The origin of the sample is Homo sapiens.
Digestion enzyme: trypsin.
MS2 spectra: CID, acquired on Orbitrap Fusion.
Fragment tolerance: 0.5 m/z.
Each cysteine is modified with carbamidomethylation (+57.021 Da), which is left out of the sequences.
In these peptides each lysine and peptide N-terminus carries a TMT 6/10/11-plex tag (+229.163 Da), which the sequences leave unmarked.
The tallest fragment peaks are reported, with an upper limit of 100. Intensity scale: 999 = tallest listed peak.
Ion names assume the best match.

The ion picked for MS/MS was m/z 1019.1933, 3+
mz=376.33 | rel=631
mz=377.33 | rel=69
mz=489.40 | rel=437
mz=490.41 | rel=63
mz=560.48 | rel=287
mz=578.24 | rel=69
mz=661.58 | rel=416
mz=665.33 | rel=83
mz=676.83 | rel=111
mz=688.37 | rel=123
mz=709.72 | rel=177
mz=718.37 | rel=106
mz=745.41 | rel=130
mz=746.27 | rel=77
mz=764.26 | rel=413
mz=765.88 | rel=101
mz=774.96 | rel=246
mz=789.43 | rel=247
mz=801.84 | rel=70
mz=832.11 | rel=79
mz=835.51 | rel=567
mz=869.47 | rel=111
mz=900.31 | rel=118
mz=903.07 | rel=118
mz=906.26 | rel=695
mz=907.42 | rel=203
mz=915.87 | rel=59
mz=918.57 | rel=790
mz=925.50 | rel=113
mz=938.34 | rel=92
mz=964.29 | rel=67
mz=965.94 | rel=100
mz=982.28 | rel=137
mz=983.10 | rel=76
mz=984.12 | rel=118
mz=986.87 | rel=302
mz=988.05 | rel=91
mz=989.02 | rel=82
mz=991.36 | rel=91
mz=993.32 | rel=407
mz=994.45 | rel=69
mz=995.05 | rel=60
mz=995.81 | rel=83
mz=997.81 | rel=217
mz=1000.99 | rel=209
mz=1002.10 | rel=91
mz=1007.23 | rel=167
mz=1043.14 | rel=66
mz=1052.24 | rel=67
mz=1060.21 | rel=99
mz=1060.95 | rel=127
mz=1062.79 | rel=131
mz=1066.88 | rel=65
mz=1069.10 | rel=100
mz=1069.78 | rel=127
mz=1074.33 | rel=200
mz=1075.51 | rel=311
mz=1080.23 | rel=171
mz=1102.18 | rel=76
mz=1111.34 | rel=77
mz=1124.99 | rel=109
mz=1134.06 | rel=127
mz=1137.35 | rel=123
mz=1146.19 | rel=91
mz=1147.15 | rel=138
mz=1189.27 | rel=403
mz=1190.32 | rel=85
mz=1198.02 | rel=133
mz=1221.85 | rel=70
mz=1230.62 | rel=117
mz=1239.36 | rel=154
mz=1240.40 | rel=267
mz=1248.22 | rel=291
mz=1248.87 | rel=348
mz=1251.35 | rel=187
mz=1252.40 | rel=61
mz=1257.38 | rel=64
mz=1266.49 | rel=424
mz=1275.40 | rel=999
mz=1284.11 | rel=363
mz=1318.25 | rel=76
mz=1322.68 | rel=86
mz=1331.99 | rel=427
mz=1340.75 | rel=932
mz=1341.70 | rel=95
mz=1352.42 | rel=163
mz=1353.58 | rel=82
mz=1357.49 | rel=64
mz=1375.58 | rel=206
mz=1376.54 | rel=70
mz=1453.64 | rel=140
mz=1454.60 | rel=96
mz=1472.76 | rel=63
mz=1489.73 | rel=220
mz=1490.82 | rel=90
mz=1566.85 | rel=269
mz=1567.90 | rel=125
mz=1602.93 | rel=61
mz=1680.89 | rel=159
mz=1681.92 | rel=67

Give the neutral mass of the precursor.
A neutral mass of 3054.558 Da follows from (m/z − 1.00728) × 3.

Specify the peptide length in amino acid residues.
26 amino acid residues.

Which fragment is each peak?
376.33 (y1 +K) | 489.40 (y2 +I) | 560.48 (y3 +A) | 661.58 (y4 +T) | 789.43 (y5 +Q) | 918.57 (y6 +E) | 1375.58 (y11) | 688.37 (y11++) | 1489.73 (y12 +N) | 745.41 (y12++) | 1602.93 (y13 +L) | 801.84 (y13++) | 903.07 (y15++ +TT) | 1075.51 (y19++) | 1111.34 (y20++ +A) | 578.24 (b3 +NFS) | 665.33 (b4 +S) | 764.26 (b5 +V) | 835.51 (b6 +A) | 993.32 (b8 +AS) | 1453.64 (b13) | 1566.85 (b14 +L) | 1680.89 (b15 +N) | 869.47 (b16++ +G) | 991.36 (b18++ +ED) | 1069.78 (b20++ +GV) | 1134.06 (b21++ +E) | 1198.02 (b22++ +Q) | 1248.87 (b23++ +T) | 1284.11 (b24++ +A) | 1340.75 (b25++ +I) | 1472.76 (y12-NH3) | 1102.18 (y20-H2O++) | 718.37 (b13-H2O++) | 774.96 (b14-H2O++) | 832.11 (b15-H2O++) | 1189.27 (b22-H2O++) | 1275.40 (b24-H2O++) | 1331.99 (b25-H2O++) | 377.33 (y1 isotope) | 490.41 (y2 isotope) | 994.45 (b8 isotope) | 1376.54 (y11 isotope) | 1454.60 (b13 isotope) | 1490.82 (y12 isotope) | 1567.90 (b14 isotope) | 1681.92 (b15 isotope)

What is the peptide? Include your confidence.
NFSSVAASSGNTTLNGEDGVEQTAIK [almost certain]

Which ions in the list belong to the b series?
b3, b4, b5, b6, b8, b13, b14, b15, b16, b18, b20, b21, b22, b23, b24 and b25.

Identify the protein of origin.
Zinc finger MIZ domain-containing protein 1 (ZMIZ1, Q9ULJ6), residues 712 to 737.

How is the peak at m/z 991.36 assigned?
The identity of the m/z 991.36 peak is b18++: the first 18 residues (NFSSVAASSGNTTLNGED), charge 2+.

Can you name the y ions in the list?
y1, y2, y3, y4, y5, y6, y11, y12, y13, y15, y19 and y20.